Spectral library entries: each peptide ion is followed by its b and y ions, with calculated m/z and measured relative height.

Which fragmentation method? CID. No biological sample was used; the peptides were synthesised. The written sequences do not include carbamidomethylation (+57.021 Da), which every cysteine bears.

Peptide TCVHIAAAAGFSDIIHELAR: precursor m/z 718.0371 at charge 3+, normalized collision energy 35
```text
246.156=5 y2
262.086=8 b2
313.174=14 y5^2
359.240=11 y3
361.154=6 b3
369.716=8 y6^2
412.708=2 b8^2
426.259=8 y7^2
448.226=5 b9^2
476.737=5 b10^2
483.772=9 y8^2
488.283=28 y4
498.213=23 b4
527.288=17 y9^2
550.271=9 b11^2
593.787=6 b12^2
600.822=11 y10^2
611.297=34 b5
625.342=69 y5
629.333=16 y11^2
651.301=23 b13^2
664.852=12 y12^2
682.334=20 b6
700.370=42 y13^2
707.843=8 b14^2
735.889=9 y14^2
738.426=42 y6
753.371=14 b7
764.385=6 b15^2
771.407=100 y15^2
824.408=16 b8
827.949=58 y16^2
832.914=11 b16^2
851.510=14 y7
895.445=14 b9
896.479=88 y17^2
897.436=39 b17^2
946.013=39 y18^2
952.467=20 b10
953.978=17 b18^2
966.537=17 y8
989.496=11 b19^2
1053.569=23 y9
1099.535=5 b11
1200.637=5 y10
1257.659=9 y11
1301.594=8 b13
1328.696=3 y12
1414.678=3 b14
1527.762=3 b15
```

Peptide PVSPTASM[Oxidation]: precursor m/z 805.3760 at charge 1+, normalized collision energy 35
```text
253.085=3 y2
284.160=2 b3
324.122=3 y3
381.213=2 b4
425.170=1 y4
482.261=6 b5
522.223=100 y5
553.298=33 b6
609.255=59 y6
640.330=29 b7
```

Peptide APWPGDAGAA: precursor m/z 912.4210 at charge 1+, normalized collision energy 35
```text
355.176=2 b3
509.251=2 b5
558.252=100 y7
624.278=14 b6
695.315=9 b7
744.331=49 y8
752.336=8 b8
823.373=31 b9
841.384=10 y9
```

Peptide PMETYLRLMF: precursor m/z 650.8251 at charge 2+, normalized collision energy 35
```text
229.101=15 b2
297.127=8 y2
358.143=21 b3
410.211=3 y3
421.733=1 y6^2
446.223=25 b7^2
459.191=9 b4
472.257=2 y7^2
502.765=100 b8^2
536.778=3 y8^2
566.312=34 y4
568.286=93 b9^2
602.299=3 y9^2
622.254=32 b5
679.396=42 y5
735.338=10 b6
842.459=37 y6
891.439=30 b7
943.507=53 y7
1004.523=39 b8
1072.550=84 y8
1135.564=15 b9
1203.590=12 y9
```

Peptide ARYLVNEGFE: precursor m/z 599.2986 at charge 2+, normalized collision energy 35
```text
228.146=11 b2
295.129=32 y2
302.184=1 b5^2
352.150=25 y3
391.209=8 b3
423.727=1 b7^2
452.238=51 b8^2
481.193=30 y4
504.293=58 b4
525.772=100 b9^2
563.780=4 y9^2
603.361=12 b5
694.304=27 y6
717.404=40 b6
807.388=9 y7
846.447=58 b7
903.468=61 b8
970.452=16 y8
1050.537=84 b9
```

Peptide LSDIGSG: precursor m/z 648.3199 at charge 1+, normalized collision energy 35
```text
201.123=5 b2
316.150=51 b3
333.177=9 y4
429.234=87 b4
448.204=18 y5
486.256=71 b5
535.236=5 y6
573.288=100 b6
```

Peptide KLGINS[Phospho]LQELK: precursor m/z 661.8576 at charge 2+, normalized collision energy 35
```text
242.186=31 b2
260.197=59 y2
263.671=2 b5^2
299.208=2 b3
315.695=3 y5^2
347.170=6 b6^2
389.239=18 y3
399.194=8 y6^2
403.712=3 b7^2
412.292=15 b4
456.215=6 y7^2
512.757=31 y8^2
517.298=38 y4
526.335=16 b5
532.263=26 b9^2
541.268=28 y9^2
588.805=10 b10^2
597.810=43 y10^2
630.382=100 y5
693.333=3 b6
797.380=15 y6
806.417=7 b7
911.423=36 y7
934.476=30 b8
1024.507=11 y8
1063.518=79 b9
1081.529=66 y9
1176.602=57 b10
1194.613=34 y10
```

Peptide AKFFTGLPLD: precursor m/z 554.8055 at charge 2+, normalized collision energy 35
```text
200.139=3 b2
247.129=3 y2
344.182=78 y3
347.208=1 b3
431.745=4 b8^2
457.266=5 y4
488.287=28 b9^2
494.276=17 b4
514.287=16 y5
519.287=5 y9^2
595.324=24 b5
615.335=15 y6
652.345=4 b6
762.403=3 y7
765.429=100 b7
862.482=5 b8
909.472=15 y8
975.566=8 b9
```

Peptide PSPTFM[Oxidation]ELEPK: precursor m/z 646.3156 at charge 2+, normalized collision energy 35
```text
244.166=7 y2
373.208=2 y3
486.292=2 y4
530.261=1 b5
554.273=100 y9^2
597.789=8 y10^2
615.335=3 y5
762.370=3 y6
806.339=1 b7
909.439=4 y7
919.423=3 b8
1010.486=2 y8
1048.466=13 b9
1107.539=19 y9
1194.571=2 y10
```

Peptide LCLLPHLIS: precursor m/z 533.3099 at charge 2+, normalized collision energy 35
```text
219.134=3 y2
235.142=1 y4^2
274.122=33 b2
367.705=4 b6^2
387.206=30 b3
424.247=46 b7^2
469.277=5 y4
476.768=14 y8^2
480.789=100 b8^2
500.290=24 b4
566.330=49 y5
597.343=2 b5
679.414=25 y6
734.402=5 b6
792.498=56 y7
847.486=15 b7
952.528=2 y8
960.570=4 b8
```

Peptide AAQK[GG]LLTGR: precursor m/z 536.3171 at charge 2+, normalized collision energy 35
```text
175.119=12 y1
232.140=38 y2
257.143=2 b4^2
271.140=11 b3
313.685=4 b5^2
333.188=100 y3
370.227=2 b6^2
401.251=5 y6^2
446.272=68 y4
449.261=3 b8^2
465.280=61 y7^2
500.799=19 y8^2
513.278=45 b4
559.356=58 y5
626.362=39 b5
739.446=67 b6
801.494=34 y6
840.494=38 b7
897.515=9 b8
929.553=7 y7
```